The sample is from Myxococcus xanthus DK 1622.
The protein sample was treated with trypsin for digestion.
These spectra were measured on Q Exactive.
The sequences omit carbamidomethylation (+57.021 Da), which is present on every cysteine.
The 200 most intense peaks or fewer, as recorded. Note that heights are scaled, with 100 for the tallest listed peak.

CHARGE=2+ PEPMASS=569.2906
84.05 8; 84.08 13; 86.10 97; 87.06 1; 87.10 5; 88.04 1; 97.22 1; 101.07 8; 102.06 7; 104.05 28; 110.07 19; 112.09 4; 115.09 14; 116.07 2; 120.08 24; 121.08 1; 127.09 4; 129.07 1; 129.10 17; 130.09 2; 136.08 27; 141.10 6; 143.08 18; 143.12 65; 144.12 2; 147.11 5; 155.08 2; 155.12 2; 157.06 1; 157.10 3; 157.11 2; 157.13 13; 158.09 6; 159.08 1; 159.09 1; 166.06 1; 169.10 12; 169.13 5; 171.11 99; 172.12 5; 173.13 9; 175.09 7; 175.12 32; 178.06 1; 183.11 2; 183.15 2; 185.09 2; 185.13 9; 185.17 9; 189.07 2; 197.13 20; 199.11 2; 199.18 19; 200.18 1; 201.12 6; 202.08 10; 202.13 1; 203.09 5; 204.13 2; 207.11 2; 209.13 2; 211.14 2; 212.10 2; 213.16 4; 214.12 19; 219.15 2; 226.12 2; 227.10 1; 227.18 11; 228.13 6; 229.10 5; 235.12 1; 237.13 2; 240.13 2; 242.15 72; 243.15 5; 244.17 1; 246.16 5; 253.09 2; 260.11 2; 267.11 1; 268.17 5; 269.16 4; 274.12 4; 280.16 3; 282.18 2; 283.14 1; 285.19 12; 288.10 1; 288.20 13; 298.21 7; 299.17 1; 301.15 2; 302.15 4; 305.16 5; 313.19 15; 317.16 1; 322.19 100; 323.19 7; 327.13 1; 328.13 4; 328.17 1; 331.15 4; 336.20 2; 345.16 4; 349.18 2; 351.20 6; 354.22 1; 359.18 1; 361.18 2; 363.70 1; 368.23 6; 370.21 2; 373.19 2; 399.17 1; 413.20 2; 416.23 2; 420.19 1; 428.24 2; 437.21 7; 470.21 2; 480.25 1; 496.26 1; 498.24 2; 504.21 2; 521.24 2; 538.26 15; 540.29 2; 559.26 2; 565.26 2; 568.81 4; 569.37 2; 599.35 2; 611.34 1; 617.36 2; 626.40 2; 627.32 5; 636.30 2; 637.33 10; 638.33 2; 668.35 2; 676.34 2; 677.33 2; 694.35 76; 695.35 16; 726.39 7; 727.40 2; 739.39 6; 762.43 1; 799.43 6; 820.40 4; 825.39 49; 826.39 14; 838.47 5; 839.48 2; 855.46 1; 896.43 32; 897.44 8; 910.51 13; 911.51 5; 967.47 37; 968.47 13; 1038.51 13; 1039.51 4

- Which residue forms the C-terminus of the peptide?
  Arginine, R.

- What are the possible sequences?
  VAAAMGVTDFR, 99%

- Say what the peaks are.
  88.04 (Imm-D); 104.05 (Imm-M); 112.09 (Imm-R-17); 115.09 (AA-28 internal); 120.08 (Imm-F); 121.08 (Imm-F+i); 129.10 (GV-28 internal); 143.08 (AA internal); 143.12 (a2); 144.12 (a2+i); 157.10 (GV internal); 157.11 (y1-18); 158.09 (y1-17); 171.11 (b2); 172.12 (b2+i); 173.13 (VT-28 internal); 175.09 (AM-28 internal); 175.12 (y1); 183.11 (VT-18 internal); 189.07 (MG internal); 201.12 (VT internal); 202.13 (VT internal+i); 203.09 (AM internal); 214.12 (AAA internal); 242.15 (b3); 243.15 (b3+i); 260.11 (AMG internal); 274.12 (AAM internal); 285.19 (a4); 305.16 (y2-17); 313.19 (b4); 322.19 (y2); 323.19 (y2+i); 331.15 (AAMG internal); 345.16 (AAAM internal); 359.18 (AMGV internal); 413.20 (y7^2); 420.19 (y3-17); 437.21 (y3); 521.24 (y4-17); 538.26 (y4); 637.33 (y5); 638.33 (y5+i); 676.34 (y6-18); 677.33 (y6-17); 694.35 (y6); 695.35 (y6+i); 825.39 (y7); 826.39 (y7+i); 896.43 (y8); 897.44 (y8+i); 967.47 (y9); 968.47 (y9+i); 1038.51 (y10); 1039.51 (y10+i)

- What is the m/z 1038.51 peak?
  The signal at m/z 1038.51 is annotated y10: the last 10 residues (AAAMGVTDFR), charge 1+.

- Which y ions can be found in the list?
  y1, y2, y3, y4, y5, y6, y7, y8, y9 and y10.

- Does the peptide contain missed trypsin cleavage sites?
  No site was missed.